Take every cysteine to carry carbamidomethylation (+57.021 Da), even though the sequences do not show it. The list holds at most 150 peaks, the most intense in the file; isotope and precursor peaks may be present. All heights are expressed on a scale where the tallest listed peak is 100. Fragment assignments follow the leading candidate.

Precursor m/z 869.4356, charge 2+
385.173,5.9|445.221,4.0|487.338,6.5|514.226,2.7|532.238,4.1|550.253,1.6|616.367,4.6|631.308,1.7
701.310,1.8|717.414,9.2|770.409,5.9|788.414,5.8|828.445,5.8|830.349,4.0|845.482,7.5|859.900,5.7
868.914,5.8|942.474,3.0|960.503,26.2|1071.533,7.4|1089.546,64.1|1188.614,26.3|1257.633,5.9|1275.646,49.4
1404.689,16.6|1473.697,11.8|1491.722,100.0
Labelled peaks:
1491.722 y13
1089.546 y9
1275.646 y11
1188.614 y10
960.503 y8
1404.689 y12
717.414 y6
845.482 y7
1071.533 y9-H2O
1257.633 y11-H2O
828.445 y7-NH3
616.367 y5
532.238 b5-H2O
631.308 b6-H2O
550.253 b5
Candidate: FVSESVEDQTEQVLK
Certainty: near certain, 99%
Mods: none
Molecular formula: C75H120N18O29
Monoisotopic mass: 1736.8469 Da
Explained intensity: 84%
Cleavages seen: 9 of 14
Source protein: Reactive Intermediate Deaminase A, chloroplastic (RIDA, Q94JQ4)
Species: Arabidopsis thaliana

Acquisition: Sample origin: Arabidopsis thaliana. The sample: strain: Col-0; time: 2.5 weeks growth; medium: soil, 16 hour photoperiod. Proteins were cut into peptides with trypsin. Measured on Q Exactive.